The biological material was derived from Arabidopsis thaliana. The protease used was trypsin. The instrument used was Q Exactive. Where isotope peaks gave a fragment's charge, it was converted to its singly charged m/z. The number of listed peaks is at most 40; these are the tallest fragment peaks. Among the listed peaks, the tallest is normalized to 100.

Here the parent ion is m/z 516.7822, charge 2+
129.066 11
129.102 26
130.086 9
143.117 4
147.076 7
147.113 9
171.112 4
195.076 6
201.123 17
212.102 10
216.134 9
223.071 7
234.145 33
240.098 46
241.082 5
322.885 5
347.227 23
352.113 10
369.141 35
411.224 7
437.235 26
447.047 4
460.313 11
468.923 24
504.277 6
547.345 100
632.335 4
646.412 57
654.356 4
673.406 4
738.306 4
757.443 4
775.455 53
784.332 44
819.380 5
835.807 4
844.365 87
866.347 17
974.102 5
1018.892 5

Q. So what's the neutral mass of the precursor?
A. The neutral mass is 1031.550 Da, from (m/z − 1.00728) × 2.

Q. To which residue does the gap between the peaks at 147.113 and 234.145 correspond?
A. That is a gap of 87.032, so it matches serine (S) (residue mass 87.032).

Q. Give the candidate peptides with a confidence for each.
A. EQEVSLLSK - 99%

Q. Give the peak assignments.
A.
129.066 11 none
129.102 26 y1-H2O
130.086 9 y1-NH3
143.117 4 none
147.076 7 none
147.113 9 y1
171.112 4 none
195.076 6 none
201.123 17 int SL
212.102 10 none
216.134 9 y2-H2O
223.071 7 none
234.145 33 y2
240.098 46 b2-H2O
241.082 5 b2-NH3
322.885 5 none
347.227 23 y3
352.113 10 none
369.141 35 b3-H2O
411.224 7 none
437.235 26 none
447.047 4 none
460.313 11 y4
468.923 24 none
504.277 6 none
547.345 100 y5
632.335 4 none
646.412 57 y6
654.356 4 none
673.406 4 none
738.306 4 none
757.443 4 y7-H2O
775.455 53 y7
784.332 44 none
819.380 5 none
835.807 4 none
844.365 87 none
866.347 17 none
974.102 5 none
1018.892 5 none

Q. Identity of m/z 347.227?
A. m/z 347.227 corresponds to y3, i.e. the last 3 residues (LSK), charge 1+.

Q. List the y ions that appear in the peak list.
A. y1, y2, y3, y4, y5, y6 and y7.